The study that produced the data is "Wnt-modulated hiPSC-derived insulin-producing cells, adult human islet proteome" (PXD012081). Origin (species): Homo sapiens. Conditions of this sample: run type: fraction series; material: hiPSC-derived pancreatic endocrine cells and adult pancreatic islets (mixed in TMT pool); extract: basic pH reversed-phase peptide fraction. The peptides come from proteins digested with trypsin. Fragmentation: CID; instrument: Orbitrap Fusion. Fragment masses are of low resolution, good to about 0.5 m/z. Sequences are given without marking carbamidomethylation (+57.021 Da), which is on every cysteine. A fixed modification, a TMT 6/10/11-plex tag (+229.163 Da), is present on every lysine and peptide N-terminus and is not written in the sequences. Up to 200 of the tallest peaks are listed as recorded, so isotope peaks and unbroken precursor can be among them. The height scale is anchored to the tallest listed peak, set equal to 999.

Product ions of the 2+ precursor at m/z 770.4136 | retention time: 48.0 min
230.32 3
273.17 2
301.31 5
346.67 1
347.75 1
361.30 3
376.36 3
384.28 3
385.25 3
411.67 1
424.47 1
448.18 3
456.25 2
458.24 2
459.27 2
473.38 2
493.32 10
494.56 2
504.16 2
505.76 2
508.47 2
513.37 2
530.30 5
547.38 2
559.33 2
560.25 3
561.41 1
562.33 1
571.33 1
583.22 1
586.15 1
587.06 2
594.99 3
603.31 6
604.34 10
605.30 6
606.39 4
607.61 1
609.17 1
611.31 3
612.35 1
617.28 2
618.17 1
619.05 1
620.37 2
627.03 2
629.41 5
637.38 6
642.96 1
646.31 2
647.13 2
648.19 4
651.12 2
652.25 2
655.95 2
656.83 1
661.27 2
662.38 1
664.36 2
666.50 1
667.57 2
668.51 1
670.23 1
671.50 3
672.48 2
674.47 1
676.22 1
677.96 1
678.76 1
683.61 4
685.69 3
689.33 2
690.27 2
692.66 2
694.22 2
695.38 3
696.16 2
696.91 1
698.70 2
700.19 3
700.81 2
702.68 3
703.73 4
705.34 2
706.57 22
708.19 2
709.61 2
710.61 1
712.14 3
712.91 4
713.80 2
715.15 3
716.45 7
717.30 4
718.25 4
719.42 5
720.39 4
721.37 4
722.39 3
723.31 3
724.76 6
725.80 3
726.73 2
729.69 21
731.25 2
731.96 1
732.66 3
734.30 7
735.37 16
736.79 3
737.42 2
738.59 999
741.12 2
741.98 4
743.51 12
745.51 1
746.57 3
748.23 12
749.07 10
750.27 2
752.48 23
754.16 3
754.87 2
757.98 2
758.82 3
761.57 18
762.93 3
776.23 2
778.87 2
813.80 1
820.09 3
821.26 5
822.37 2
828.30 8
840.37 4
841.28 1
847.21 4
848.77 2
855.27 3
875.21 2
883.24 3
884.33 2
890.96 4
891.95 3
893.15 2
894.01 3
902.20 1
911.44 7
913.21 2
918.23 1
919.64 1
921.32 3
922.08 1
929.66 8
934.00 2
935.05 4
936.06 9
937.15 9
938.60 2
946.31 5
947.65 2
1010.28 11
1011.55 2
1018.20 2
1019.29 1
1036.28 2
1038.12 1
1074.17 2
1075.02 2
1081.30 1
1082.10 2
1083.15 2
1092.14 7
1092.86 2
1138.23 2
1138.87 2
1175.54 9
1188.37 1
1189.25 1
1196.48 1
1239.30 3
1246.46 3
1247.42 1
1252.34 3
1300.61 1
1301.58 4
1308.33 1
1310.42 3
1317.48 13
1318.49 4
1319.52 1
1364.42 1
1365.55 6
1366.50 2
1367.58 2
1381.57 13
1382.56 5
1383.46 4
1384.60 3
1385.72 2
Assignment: AM[+15.9949]YTQAVQNIR
Posterior probability: 0.60
Neutral mass: 1538.813 Da
Explained peaks: no assignments